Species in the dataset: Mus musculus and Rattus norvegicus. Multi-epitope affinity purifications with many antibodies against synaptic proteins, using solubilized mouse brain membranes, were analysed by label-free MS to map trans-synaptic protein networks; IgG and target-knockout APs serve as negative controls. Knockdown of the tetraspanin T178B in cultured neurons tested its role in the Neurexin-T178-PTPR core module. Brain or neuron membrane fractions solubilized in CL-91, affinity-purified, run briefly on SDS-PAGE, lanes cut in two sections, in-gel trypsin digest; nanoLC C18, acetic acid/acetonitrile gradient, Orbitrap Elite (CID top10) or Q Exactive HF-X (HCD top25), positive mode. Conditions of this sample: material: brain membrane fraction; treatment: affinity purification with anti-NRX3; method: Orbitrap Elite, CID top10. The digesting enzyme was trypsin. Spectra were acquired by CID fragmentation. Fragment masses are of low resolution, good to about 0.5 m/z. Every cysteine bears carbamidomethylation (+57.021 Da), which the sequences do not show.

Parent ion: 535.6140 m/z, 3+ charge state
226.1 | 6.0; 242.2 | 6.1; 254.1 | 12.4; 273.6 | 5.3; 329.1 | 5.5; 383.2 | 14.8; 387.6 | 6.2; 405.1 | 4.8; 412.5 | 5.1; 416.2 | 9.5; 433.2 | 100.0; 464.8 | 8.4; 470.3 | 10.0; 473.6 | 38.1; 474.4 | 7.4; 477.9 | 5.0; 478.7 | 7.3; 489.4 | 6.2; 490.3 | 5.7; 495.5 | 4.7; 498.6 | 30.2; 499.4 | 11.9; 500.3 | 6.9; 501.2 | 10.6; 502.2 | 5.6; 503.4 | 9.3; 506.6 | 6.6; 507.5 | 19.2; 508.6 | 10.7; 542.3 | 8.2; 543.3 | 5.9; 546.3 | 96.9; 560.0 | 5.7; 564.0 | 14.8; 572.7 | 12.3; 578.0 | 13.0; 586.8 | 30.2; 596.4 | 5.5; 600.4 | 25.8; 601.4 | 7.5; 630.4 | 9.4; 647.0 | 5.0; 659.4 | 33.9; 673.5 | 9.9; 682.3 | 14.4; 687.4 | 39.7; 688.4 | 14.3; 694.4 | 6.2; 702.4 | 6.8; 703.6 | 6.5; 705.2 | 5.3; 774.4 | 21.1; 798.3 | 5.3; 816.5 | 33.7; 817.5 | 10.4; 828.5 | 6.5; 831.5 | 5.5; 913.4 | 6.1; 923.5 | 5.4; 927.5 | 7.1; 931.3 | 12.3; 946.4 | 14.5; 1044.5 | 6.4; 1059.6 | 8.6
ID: LKATQCEDLLSQAK (secure, 99%)
PTMs: only the fixed ones
Precursor mass error: -2.4 ppm
Matched intensity: 49%
Backbone bonds with an ion: 10 of 13
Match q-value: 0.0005
Measured neutral mass: 1603.820 Da
Residues the ladder does not order: L1-K2, A3-T4, A13-K14
Assignments: y4 at 433.2 | y5 at 546.3 | b8 2+ at 473.6 | y6 at 659.4 | b10 2+ at 586.8 | y7 at 774.4 | b8 at 946.4 | y12 2+ at 682.3 | y12-H2O 2+ at 673.5 | b7 2+ or y4-NH3 at 416.2 | b11 2+ at 630.4 | b9 at 1059.6 | b8-H2O 2+ at 464.8 | b5 at 542.3 | b6 at 702.4 | b12 2+ at 694.4 | b2 at 242.2 | b7 at 831.5 | y3-NH3 at 329.1 | y10 2+ at 596.4 | y5 2+ at 273.6